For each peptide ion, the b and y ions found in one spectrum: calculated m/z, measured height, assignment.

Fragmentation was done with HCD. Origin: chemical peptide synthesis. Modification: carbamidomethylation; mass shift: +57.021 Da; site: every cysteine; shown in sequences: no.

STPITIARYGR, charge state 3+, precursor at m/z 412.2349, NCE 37
175.119	23	y1
189.087	18	b2
232.140	4	y2
276.156	1	y4++
311.675	5	y5++
368.217	12	y6++
395.204	14	y3
418.741	100	y7++
475.283	84	y8++
523.809	67	y9++
551.305	2	y4
622.342	6	y5
735.426	4	y6
836.474	9	y7
949.558	2	y8

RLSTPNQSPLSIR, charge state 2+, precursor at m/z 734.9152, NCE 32
175.119	100	y1
288.203	4	y2
357.224	8	b3
375.235	4	y3
399.217	4	b7++
442.733	12	b8++
458.272	16	b4
506.283	8	y9++
547.801	8	b10++
585.372	8	y5
669.368	8	b6
672.404	36	y6
797.426	12	b7
800.462	4	y7
884.458	32	b8
914.505	8	y8
1011.558	28	y9
1094.595	16	b10
1112.606	8	y10
1181.627	12	b11
1199.638	16	y11
1294.711	20	b12
1312.722	24	y12

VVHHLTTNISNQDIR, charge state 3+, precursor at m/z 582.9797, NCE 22
175.119	3	y1
288.203	19	y2
323.169	5	y5++
366.685	13	y6++
394.724	5	b7++
403.230	7	y3
423.227	11	y7++
451.746	60	b8++
473.262	2	b4
508.288	74	b9++
530.773	2	y9++
531.289	14	y4
551.804	28	b10++
581.297	1	y10++
586.346	5	b5
608.825	5	b11++
645.331	39	y5
672.855	5	b12++
687.394	6	b6
730.368	18	b13++
732.363	100	y6
774.898	14	y13++
788.441	2	b7
824.432	2	y14++
845.448	14	y7
902.484	34	b8
959.490	6	y8
1015.568	11	b9

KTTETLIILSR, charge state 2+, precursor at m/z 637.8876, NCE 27
175.119	8	y1
230.150	25	b2
262.151	9	y2
331.198	4	b3
375.235	16	y3
460.240	11	b4
488.319	28	y4
561.288	5	b5
601.403	35	y5
674.372	11	b6
714.487	26	y6
787.456	11	b7
815.535	41	y7
900.540	8	b8
944.578	26	y8
1013.624	4	b9
1045.625	89	y9
1100.656	2	b10
1146.673	100	y10

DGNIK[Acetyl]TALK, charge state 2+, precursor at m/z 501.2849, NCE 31
147.113	31	y1
173.056	20	b2
260.197	21	y2
287.099	42	b3
331.234	21	y3
358.239	8	y6++
400.183	5	b4
415.261	1	y7++
432.282	48	y4
602.387	100	y5
715.471	43	y6
829.514	12	y7

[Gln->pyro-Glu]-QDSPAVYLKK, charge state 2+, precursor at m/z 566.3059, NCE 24
147.113	24	y1
227.066	3	b2
275.208	19	y2
314.098	4	b3
388.292	20	y3
409.760	90	y7++
411.151	26	b4
453.276	66	y8++
482.188	66	b5
510.790	2	y9++
551.355	100	y4
581.257	41	b6
650.424	26	y5
721.461	14	y6
744.320	16	b7
818.513	14	y7
857.404	5	b8
905.545	1	y8

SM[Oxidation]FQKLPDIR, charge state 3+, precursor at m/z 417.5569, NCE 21
175.119	6	y1
235.075	21	b2
250.645	28	y4++
288.203	46	y2
307.187	3	y5++
319.652	7	b5++
371.235	5	y6++
376.194	9	b6++
382.143	4	b3
403.230	7	y3
435.264	4	y7++
482.234	2	b8++
500.283	100	y4
508.798	59	y8++
510.202	16	b4
582.316	6	y9++
613.367	6	y5
638.297	22	b5
741.462	6	y6
751.381	10	b6

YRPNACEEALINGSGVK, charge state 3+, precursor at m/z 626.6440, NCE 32
147.113	14	y1
246.181	2	y2
301.656	7	b5++
303.203	8	y3
320.172	23	b2
337.695	2	y7++
381.671	6	b6++
390.235	7	y4
394.237	2	y8++
446.193	14	b7++
447.256	24	y5
510.714	31	b8++
531.267	13	b4
546.232	25	b9++
561.299	87	y6
602.305	30	b5
602.774	6	b10++
659.316	2	b11++
674.383	100	y7
762.335	25	b6
787.467	54	y8
858.504	40	y9
891.378	31	b7
987.547	18	y10
1020.420	27	b8
1091.458	45	b9
1116.589	8	y11
1204.542	20	b10